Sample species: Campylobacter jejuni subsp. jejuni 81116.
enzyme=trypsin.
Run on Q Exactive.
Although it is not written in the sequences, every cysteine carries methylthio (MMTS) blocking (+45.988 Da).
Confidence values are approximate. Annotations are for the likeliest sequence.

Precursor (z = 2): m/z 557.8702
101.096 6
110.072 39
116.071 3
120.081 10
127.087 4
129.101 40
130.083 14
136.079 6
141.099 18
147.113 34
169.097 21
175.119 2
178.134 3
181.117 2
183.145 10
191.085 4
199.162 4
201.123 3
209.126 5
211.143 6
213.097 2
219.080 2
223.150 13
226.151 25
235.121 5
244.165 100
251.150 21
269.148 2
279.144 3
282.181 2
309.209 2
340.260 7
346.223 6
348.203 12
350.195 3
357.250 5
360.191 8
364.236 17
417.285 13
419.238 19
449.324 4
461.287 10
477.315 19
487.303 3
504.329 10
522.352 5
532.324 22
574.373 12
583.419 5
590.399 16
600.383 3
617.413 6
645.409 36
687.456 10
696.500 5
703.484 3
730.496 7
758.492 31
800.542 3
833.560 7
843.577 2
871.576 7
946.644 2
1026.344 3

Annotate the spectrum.
147.113 y1
244.165 y2
357.250 y3
583.419 y5
696.500 y6
833.560 y7
417.285 y7 2+
946.644 y8
522.352 y9 2+
169.097 b2
282.181 b3
419.238 b4
532.324 b5
645.409 b6
758.492 b7
871.576 b8
129.101 y1-H2O
504.329 a5
617.413 a6
730.496 a7
843.577 a8
211.143 internal PI
251.150 internal IH
340.260 internal ILI
348.203 internal PIH
364.236 internal IHI
461.287 internal PIHI
477.315 internal IHIL
574.373 internal PIHIL
687.456 internal PIHILI
110.072 H immonium

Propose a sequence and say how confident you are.
APIHILIIPK, probability 99%

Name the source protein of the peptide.
Histidine triad nucleotide-binding protein (B9Q63_03645, A0A5T1QTY4), residues 36 to 45; it is shared, with other genes numbering 8.